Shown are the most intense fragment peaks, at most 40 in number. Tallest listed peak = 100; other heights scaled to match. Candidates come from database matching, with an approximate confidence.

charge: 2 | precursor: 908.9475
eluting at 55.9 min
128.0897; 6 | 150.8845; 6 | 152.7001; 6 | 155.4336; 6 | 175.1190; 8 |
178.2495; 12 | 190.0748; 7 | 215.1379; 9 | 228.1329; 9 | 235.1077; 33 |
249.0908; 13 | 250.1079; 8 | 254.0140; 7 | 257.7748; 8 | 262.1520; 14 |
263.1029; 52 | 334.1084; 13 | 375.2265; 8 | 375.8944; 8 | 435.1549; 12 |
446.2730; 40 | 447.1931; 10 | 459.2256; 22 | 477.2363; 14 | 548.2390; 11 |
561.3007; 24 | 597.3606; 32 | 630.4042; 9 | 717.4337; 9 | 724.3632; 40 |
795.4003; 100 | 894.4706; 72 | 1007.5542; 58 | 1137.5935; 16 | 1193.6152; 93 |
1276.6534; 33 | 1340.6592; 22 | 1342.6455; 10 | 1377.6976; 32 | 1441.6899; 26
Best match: DFITM(ox)GELVAYDAISR
Conf.: very strong, 99%
Chemical formula: C80H125N19O27S
Monoisotopic mass: 1815.8713 Da
Error: +5.0 ppm
Share of listed intensity explained: 80%
Cleavages seen: 12 of 15
Source protein: succinate dehydrogenase (sdhA, A0A0S3UKA6)
Location: 582-597
Taxon: Prevotella intermedia
Precursor neutral mass: 1815.880 Da
Order not shown by the fragments: D1-F2, G6-E7, A13-I14
Fragment assignments: {"y1": 175.12, "y2": 262.15, "y4": 446.27, "y5": 561.30, "y6": 724.36, "y7": 795.40, "y8": 894.47, "y9": 1007.55, "y11": 1193.62, "y12": 1340.66, "y13": 1441.69, "b2": 263.10, "b4": 477.24, "y12-64": 1276.65, "y13-64": 1377.70, "b4-18": 459.23, "a2": 235.11, "internal IT": 215.14, "internal TM(ox)": 249.09, "internal M(ox)GE": 334.11, "internal TM(ox)GE": 435.15, "internal M(ox)GEL": 447.19}

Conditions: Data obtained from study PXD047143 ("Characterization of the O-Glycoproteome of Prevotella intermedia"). The specimen is from Prevotella intermedia ATCC 25611 = DSM 20706. Recorded for this sample: strain: ATCC 25611. The digestion used trypsin. MS instrument: Orbitrap Fusion Lumos.